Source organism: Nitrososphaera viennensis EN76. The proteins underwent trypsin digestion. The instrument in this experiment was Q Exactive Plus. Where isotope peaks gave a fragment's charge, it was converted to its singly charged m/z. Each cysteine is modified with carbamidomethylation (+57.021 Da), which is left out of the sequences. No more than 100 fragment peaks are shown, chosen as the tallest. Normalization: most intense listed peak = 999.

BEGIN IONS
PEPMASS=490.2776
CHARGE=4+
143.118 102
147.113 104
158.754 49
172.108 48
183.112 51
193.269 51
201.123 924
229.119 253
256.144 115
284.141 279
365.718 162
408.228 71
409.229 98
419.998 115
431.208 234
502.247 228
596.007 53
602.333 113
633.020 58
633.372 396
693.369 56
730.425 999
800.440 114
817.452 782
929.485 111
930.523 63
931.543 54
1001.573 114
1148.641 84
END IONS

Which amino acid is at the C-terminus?
Lysine, K.

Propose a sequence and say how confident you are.
VEGIKPWFALSPPKGGFK, near certain, 99%

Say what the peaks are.
730.425 y7
201.123 a2
817.452 y8
633.372 y6
284.141 PW internal
229.119 b2
431.208 PWF internal
502.247 PWFA internal
365.718 y7^2+
256.144 PW-CO internal
800.440 y8-NH3
1001.573 y10
147.113 y1
409.229 y8^2+
1148.641 y11
408.228 y4
930.523 y9

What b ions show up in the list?
b2.

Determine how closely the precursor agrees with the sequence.
The calculated m/z comes out at 490.2779, for an error of -0.6 ppm.